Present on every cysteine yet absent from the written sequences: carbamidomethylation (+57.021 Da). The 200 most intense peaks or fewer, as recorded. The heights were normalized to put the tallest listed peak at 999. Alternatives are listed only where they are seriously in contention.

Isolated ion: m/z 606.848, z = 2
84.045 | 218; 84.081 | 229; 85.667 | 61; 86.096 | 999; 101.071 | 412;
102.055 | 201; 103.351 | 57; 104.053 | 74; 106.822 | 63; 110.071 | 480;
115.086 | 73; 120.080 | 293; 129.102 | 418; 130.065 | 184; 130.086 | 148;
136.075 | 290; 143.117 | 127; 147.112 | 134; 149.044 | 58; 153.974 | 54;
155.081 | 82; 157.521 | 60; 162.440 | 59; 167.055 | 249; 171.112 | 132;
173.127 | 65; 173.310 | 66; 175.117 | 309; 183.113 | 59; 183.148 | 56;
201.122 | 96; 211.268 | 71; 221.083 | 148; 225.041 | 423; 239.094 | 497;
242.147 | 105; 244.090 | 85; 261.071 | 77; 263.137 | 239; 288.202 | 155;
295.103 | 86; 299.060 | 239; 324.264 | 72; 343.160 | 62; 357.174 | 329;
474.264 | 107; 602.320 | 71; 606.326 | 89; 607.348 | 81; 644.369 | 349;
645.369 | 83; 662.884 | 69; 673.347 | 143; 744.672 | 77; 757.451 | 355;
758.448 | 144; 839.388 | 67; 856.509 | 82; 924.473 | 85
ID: LDQVIGIGEIR (0.99)
Mods: none
Formula: C53H93N15O17
Calculated monoisotopic mass: 1211.6874 Da
Explained intensity: 38%
Bond coverage: 6 of 10
Protein's organism: Nitrospira moscoviensis
Order not shown by the fragments: L1-Q3, G6-I7, G8-E9
Annotated peaks:
| m/z | ion |
|---|---|
| 86.096 | imm. L/I |
| 101.071 | imm. Q |
| 757.451 | y7 |
| 644.369 | y6 |
| 357.174 | b3 |
| 175.117 | y1 |
| 84.045 | imm. E-H2O |
| 102.055 | imm. E |
| 288.202 | y2 |
| 758.448 | y7 iso1 |
| 474.264 | y4 |
| 201.122 | a2 |
| 645.369 | y6 iso1 |
| 856.509 | y8 |
| 343.160 | DQV internal |

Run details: The biological material was derived from Nitrospira moscoviensis. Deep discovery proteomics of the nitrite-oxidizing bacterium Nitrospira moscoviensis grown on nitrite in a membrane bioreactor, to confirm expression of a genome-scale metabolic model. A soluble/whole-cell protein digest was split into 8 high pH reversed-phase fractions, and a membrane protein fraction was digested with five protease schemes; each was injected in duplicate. Soluble proteins: bead/sonication lysis, TCA precipitation, urea, DTT/IAM, trypsin, high pH RP fractionation (8 fractions). Membranes: French press, ultracentrifugation, DDM solubilisation, LysC/trypsin/chymotrypsin digests, Oasis HLB. Nano-LC DDA on Q Exactive Plus, duplicate injections. Conditions of this sample: run type: fraction series; strain: M-1; genome: NZ_CP011801.1; material: cells; medium: NOB mineral salts medium with nitrite; setting: membrane bioreactor, steady state; extract: soluble protein fraction, high pH reversed-phase fractionated; fraction: high pH fraction 4. Proteins were digested with trypsin.